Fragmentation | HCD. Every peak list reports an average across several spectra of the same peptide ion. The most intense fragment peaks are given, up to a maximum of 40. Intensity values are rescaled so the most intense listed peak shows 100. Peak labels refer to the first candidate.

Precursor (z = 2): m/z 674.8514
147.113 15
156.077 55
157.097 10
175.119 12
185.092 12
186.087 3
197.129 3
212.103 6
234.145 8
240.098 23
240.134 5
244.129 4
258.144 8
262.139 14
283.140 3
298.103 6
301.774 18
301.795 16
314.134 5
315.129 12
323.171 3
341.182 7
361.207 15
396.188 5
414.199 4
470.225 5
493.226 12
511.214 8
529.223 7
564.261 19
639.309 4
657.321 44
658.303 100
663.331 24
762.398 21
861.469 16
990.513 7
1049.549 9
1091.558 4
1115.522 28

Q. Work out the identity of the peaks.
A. 147.113 (y(1)); 234.145 (y(2)); 493.226 (y(5)); 564.261 (y(6)); 663.331 (y(7)); 762.398 (y(8)); 861.469 (y(9)); 990.513 (y(10)); 1091.558 (y(11)); 157.097 (b(2)); 258.144 (b(3)); 240.134 (b(3)-H2O); 341.182 (b(4)-H2O); 470.225 (b(5)-H2O)

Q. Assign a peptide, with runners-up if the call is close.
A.
1. GVTTEVVVAGSDSK: 99%

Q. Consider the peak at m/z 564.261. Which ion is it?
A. mz=564.261; ion=y(6); description=the last 6 residues (AGSDSK), charge 1+